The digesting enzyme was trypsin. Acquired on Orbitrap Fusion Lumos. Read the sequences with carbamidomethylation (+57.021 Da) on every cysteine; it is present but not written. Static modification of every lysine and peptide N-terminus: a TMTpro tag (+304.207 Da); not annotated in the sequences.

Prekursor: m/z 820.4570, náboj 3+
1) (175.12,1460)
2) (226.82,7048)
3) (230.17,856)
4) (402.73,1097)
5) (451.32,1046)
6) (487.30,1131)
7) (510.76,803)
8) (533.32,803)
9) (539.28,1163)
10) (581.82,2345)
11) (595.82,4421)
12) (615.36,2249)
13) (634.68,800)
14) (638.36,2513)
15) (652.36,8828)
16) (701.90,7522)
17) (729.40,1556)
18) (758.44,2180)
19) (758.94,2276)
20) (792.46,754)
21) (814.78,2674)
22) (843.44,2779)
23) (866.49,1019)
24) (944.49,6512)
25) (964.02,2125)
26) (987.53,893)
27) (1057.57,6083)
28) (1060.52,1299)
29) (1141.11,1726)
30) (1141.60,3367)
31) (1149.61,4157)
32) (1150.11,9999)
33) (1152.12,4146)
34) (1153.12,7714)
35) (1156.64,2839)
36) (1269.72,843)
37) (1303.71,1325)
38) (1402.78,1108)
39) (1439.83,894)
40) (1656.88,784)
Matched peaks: {"175.12": "y1", "487.30": "y4", "615.36": "y6", "729.40": "y7", "843.44": "y8", "944.49": "y9", "1057.57": "y10", "1156.64": "y11", "1269.72": "y12", "1439.83": "y14", "964.02": "y18 2+", "533.32": "b2", "402.73": "b4 2+", "510.76": "b6 2+", "539.28": "b7 2+", "595.82": "b8 2+", "1303.71": "b9", "652.36": "b9 2+", "1402.78": "b10", "701.90": "b10 2+", "758.44": "b11 2+", "1060.52": "b7-NH3", "814.78": "precursor-NH3 3+", "758.94": "b11 2+ iso1"}
Top candidate: LDRDSEGLLVLTNNGALQAR (99%)
Modifications: only the fixed ones | Chemical formula: C98[13C]7H180N30[15N]2O35 | Calculated monoisotopic mass: 2458.3464 Da | Share of listed intensity explained: 57% | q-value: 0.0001 | Stretches of unproven order: L1-D2, R3-D4, S5-E6, G15-A16, L17-A19